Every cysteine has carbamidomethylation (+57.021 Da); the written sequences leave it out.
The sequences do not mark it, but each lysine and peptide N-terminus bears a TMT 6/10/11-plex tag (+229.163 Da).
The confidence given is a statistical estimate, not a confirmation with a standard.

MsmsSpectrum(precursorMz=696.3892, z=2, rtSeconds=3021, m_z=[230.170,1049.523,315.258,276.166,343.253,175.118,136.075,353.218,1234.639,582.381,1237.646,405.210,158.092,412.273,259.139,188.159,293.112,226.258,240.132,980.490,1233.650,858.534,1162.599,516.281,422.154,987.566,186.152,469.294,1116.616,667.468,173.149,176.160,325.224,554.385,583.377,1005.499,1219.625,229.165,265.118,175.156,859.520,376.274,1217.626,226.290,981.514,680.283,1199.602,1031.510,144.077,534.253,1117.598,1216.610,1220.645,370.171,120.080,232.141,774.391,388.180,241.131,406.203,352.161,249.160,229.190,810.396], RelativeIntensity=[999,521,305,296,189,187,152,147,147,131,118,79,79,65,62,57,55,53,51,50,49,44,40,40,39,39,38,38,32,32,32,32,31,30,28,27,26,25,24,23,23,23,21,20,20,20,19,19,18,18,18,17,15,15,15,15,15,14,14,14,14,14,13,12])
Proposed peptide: IS[-18.0106]GLIYEETR, probability 0.90
Chemical formula: C60[13C]4H103N14[15N]O19 | Theoretical neutral mass: 1390.7659 Da | Mass error: -1.5 ppm | Intensity explained: 77% | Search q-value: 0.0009 | Protein's organism: Homo sapiens | Order taken from the database: I5-Y6
Fragment ions: Y immonium = 136.075; y1-NH3 = 158.092; y1 = 175.118; cleaved tag = 230.170; internal S[-18.0106]GL = 240.132; y2-NH3 = 259.139; internal YE-CO = 265.118; y2 = 276.166; internal YE = 293.112; a1 = 315.258; b1 = 343.253; internal S[-18.0106]GLI = 353.218; y3-NH3 = 388.180; y3 = 405.210; b2 = 412.273; internal YEE = 422.154; b3 = 469.294; y4 = 534.253; a4 = 554.385; b4 = 582.381; y5-NH3 = 680.283; y6 = 810.396; b6 = 858.534; y8 = 980.490; b7 = 987.566; y9-H2O = 1031.510; y9 = 1049.523; b8 = 1116.616

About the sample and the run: The sample was sourced from Homo sapiens. Experimental condition: strain: SaOS-2; material: osteosarcoma cells; tmt mix: MST4 overexpression and empty vector control, three replicates each. The digesting enzyme was trypsin. MS2 spectra: HCD, acquired on Orbitrap Fusion.